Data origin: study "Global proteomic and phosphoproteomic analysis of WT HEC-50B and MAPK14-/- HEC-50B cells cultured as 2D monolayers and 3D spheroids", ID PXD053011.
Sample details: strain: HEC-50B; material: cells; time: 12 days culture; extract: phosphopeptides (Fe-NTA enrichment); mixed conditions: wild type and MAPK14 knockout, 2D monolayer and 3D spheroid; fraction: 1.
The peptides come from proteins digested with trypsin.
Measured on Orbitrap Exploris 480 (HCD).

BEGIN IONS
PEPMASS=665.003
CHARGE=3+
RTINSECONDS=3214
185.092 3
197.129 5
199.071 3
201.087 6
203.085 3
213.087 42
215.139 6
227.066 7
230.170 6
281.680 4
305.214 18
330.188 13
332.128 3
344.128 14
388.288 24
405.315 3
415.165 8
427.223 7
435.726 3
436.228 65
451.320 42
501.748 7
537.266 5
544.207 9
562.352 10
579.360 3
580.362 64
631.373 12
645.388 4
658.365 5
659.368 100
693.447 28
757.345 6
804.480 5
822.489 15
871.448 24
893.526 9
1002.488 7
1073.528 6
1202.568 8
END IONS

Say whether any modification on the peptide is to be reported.
Modified: yes (acetylation on the N-terminus, phosphorylation on S1, a TMTpro tag on K3 and a TMTpro tag on K11).

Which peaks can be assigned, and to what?
m/z 451.320: y1
m/z 580.362: y2
m/z 693.447: y3
m/z 822.489: y4
m/z 893.526: y5
m/z 757.345: b3
m/z 562.352: y2-H2O
m/z 281.680: y2-H2O²⁺
m/z 804.480: y4-H2O
m/z 227.066: b2-H3PO4
m/z 659.368: b3-H3PO4
m/z 330.188: b3-H3PO4²⁺
m/z 871.448: b5-H3PO4
m/z 436.228: b5-H3PO4²⁺
m/z 1002.488: b6-H3PO4
m/z 501.748: b6-H3PO4²⁺
m/z 1073.528: b7-H3PO4
m/z 537.266: b7-H3PO4²⁺
m/z 1202.568: b8-H3PO4
m/z 185.092: PD-CO internal
m/z 201.087: AE internal
m/z 203.085: MA internal
m/z 213.087: PD internal
m/z 332.128: MAE internal
m/z 344.128: PDM internal
m/z 415.165: PDMA internal
m/z 544.207: PDMAE internal
m/z 645.388: DK(+304.21)P internal
m/z 305.214: intact tag

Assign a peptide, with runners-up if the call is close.
* (+42.01)-S(+79.97)DK(+304.21)PDMAEIEK(+304.21) | very high, 99%

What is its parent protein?
Thymosin beta-4 (TMSB4X, P62328), residues 2 to 12.

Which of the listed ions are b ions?
b3.

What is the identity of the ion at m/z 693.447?
That peak, m/z 693.447, is y3: the last 3 residues (IEK), charge 1+.